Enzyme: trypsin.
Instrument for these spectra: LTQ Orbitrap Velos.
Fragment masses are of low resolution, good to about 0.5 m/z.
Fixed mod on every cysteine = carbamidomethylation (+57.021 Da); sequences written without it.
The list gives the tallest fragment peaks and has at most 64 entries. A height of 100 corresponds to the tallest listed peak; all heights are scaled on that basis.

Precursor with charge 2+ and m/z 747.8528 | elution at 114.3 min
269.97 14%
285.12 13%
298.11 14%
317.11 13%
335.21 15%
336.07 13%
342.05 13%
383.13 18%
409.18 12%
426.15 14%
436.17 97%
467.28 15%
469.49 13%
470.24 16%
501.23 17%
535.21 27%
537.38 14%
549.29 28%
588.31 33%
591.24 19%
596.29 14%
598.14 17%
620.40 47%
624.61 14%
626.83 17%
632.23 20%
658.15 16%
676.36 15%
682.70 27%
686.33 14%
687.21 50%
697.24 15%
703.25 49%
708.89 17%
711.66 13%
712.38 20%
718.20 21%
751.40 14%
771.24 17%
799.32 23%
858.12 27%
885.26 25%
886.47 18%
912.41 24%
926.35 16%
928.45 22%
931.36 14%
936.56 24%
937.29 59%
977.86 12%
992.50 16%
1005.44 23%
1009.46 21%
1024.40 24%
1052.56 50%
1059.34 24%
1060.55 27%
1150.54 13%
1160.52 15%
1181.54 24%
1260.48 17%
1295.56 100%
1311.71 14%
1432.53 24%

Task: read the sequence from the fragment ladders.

Precursor (2+) at m/z 747.8528: neutral mass 1493.691 Da.

y ladder (C-terminus first), start = water + proton (19.018):
y ion 335.21: +316.19 = a gap that could be C(+57.02) + R
y ion 436.17: +100.96 = T
y ion 549.29: +113.12 = L/I
y ion 620.40: +71.11 = A
y ion 751.40: +131.00 = M
y ion 937.29: +185.89 = W
y ion 1052.56: +115.27 = D
y ion 1181.54: +128.98 = E
y ion 1295.56: +114.02 = N
Taking the last y ion from MH+ leaves 199.14 = a gap that could be A + K/Q

b ions, from the N-terminus, starting at a proton (1.007):
b ion 1059.34: +1058.33 = a gap, left open
b ion 1160.52: +101.18 = T
MH+ less water exceeds the last b ion by 316.17, corresponding to a gap that could be C(+57.02) + R

That gives (199.14 Da)NEDWMALT(316.19 Da); these steps do not settle the rest. Leu and Ile weigh the same, so both are written L.

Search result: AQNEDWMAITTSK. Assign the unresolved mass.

199.14 Da is AQ, whose residues add up to 199.096.
316.19 Da is TSK, whose residues add up to 316.175.
Peptide mass: 1493.682 Da (calculated).

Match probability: 99%
Peak assignments: y11 = 1295.56, y4 = 436.17, y8 = 937.29, y9 = 1052.56, y12-18^2+ = 703.25, y6 = 620.40, y5 = 549.29, y10 = 1181.54, b9 = 1059.34, b8-18 = 928.45, y12^2+ = 712.38, y10^2+ = 591.24, y3 = 335.21, b10 = 1160.52, b4-17 = 426.15, y7 = 751.40, y8^2+ = 469.49, y3-18 = 317.11